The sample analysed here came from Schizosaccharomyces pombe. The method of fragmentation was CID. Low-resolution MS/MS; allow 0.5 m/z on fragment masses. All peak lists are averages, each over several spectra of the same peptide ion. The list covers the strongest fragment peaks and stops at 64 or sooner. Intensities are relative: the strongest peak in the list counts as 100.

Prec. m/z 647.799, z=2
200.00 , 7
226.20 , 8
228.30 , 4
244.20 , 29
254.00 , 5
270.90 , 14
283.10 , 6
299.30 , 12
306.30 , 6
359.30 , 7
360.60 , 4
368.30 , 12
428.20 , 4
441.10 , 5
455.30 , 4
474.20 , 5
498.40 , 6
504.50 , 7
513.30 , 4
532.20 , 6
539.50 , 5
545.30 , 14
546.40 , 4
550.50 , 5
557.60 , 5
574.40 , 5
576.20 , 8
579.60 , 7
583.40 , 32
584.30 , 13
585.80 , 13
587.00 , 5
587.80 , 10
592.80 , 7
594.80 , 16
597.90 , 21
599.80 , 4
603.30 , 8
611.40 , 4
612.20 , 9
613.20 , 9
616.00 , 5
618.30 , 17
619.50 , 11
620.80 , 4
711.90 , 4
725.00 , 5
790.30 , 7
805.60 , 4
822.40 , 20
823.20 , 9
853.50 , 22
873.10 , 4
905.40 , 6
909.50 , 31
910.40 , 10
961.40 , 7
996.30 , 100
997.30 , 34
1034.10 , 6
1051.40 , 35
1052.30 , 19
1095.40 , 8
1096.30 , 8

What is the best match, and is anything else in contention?
AGAVSSYNADDPK, confident, 99%

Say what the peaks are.
* 244.20 = y2
* 359.30 = y3
* 474.20 = y4
* 545.30 = y5
* 822.40 = y7
* 909.50 = y8
* 996.30 = y9
* 1095.40 = y10
* 612.20 = y12^2
* 200.00 = b3
* 299.30 = b4
* 1051.40 = b11
* 226.20 = y2-H2O
* 368.30 = b5-H2O
* 618.30 = b7-H2O
* 546.40 = y5 13C
* 910.40 = y8 13C
* 997.30 = y9 13C
* 1052.30 = b11 13C

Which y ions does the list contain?
y2, y3, y4, y5, y7, y8, y9, y10 and y12.

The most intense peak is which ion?
That peak, m/z 996.30, is y9: the last 9 residues (SSYNADDPK), charge 1+.

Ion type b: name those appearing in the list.
b3, b4 and b11.